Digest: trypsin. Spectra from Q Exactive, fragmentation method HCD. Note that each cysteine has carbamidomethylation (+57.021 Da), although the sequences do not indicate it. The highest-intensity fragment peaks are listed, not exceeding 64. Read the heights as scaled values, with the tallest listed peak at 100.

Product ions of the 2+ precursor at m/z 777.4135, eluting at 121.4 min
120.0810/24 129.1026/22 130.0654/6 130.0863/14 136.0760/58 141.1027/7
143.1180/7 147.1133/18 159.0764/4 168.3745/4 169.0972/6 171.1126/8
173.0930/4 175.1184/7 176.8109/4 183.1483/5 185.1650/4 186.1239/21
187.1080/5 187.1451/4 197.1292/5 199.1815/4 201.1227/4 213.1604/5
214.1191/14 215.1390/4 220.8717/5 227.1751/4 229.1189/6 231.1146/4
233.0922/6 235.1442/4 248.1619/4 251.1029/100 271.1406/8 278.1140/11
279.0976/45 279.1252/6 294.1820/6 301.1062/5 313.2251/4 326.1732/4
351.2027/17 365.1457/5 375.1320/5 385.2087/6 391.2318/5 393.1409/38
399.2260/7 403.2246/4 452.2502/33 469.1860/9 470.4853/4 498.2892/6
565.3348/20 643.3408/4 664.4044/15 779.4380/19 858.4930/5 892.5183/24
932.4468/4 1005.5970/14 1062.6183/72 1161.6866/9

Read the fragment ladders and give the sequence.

The 2+ precursor ion, m/z 777.4135, has neutral mass 1552.812 Da.

y ladder, read from the C-terminal end, beginning with water plus a proton (19.018):
y1 147.1133: +128.0955 = K
y2 294.1820: +147.0687 = F
y3 351.2027: +57.0207 = G
y4 452.2502: +101.0475 = T
y5 565.3348: +113.0846 = L/I
y6 664.4044: +99.0696 = V
y7 779.4380: +115.0336 = D
y8 892.5183: +113.0803 = L/I
y9 1005.5970: +113.0787 = L/I
y10 1062.6183: +57.0213 = G
y11 1161.6866: +99.0683 = V
Gap between the last y ion and the whole peptide (MH+): 392.13 = an unread stretch

Here is the b series, read from the N-terminus and starting from a proton (1.007):
b2 279.0976: +278.0903 = maybe D + Y, or F + M, or M + M(+15.99); order not shown
b3 393.1409: +114.0433 = N

Reading, N- to C-terminus: <278.0903>NVGLLDVLTGFK (unresolved stretches are given as masses). Mass does not tell L from I, so L stands for either.

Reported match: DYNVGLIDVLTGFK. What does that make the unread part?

DY weighs 278.090, for the gap of 278.0903.
The whole peptide comes to 1552.814 Da, against 1552.812 measured.

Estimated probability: 99%
Labelled peaks: a2+ (251.10), y10+ (1062.62), Y immonium (136.08), b2+ (279.10), b3+ (393.14), y4+ (452.25), y8+ (892.52), F immonium (120.08), y1-H2O+ (129.10), int. NV-CO (186.12), y5+ (565.33), y7+ (779.44), y1+ (147.11), y3+ (351.20), y6+ (664.40), y9+ (1005.60), y1-NH3+ (130.09), int. NV (214.12), int. YN (278.11), y11+ (1161.69), int. GL (171.11), int. NVG (271.14), int. GL-CO (143.12), int. GLID (399.23), y2+ (294.18), int. ID (229.12), int. VL (213.16), a3+ (365.15), int. LT-H2O (197.13), b3-H2O+ (375.13), int. LT (215.14), int. TG (159.08), int. VL-CO (185.17), int. LT-CO (187.15), int. LI-CO (199.18), int. LI (227.18), int. ID-CO (201.12)